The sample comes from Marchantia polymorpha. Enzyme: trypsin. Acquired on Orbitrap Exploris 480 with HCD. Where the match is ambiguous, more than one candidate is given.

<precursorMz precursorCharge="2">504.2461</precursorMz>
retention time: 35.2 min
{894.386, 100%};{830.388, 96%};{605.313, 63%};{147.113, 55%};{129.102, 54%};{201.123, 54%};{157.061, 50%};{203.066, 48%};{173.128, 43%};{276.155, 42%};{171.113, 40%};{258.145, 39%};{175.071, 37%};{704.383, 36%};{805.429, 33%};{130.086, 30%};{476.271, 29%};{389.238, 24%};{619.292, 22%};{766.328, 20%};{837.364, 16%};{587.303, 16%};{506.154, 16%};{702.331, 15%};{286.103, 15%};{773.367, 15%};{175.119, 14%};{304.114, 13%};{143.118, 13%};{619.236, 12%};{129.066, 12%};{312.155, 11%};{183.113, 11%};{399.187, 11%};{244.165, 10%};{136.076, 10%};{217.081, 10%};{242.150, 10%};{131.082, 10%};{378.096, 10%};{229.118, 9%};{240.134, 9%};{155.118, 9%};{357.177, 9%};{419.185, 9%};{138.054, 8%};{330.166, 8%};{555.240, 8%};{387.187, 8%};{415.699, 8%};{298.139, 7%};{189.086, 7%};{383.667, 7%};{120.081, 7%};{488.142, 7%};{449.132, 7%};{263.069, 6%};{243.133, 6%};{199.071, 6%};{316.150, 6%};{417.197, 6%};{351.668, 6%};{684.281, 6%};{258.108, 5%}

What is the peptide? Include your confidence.
SDTVESIEK
Est. probability: 0.99

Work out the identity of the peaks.
m/z 147.113: y1 +K
m/z 276.155: y2 +E
m/z 389.238: y3 +I
m/z 476.271: y4 +S
m/z 605.313: y5 +E
m/z 704.383: y6 +V
m/z 805.429: y7 +T
m/z 203.066: b2 +SD
m/z 304.114: b3 +T
m/z 129.102: y1-H2O
m/z 130.086: y1-NH3
m/z 258.145: y2-H2O
m/z 587.303: y5-H2O
m/z 286.103: b3-H2O
m/z 175.071: a2
m/z 298.139: internal DTV-H2O
m/z 312.155: internal TVE-H2O
m/z 316.150: internal DTV
m/z 330.166: internal TVE
m/z 417.197: internal TVES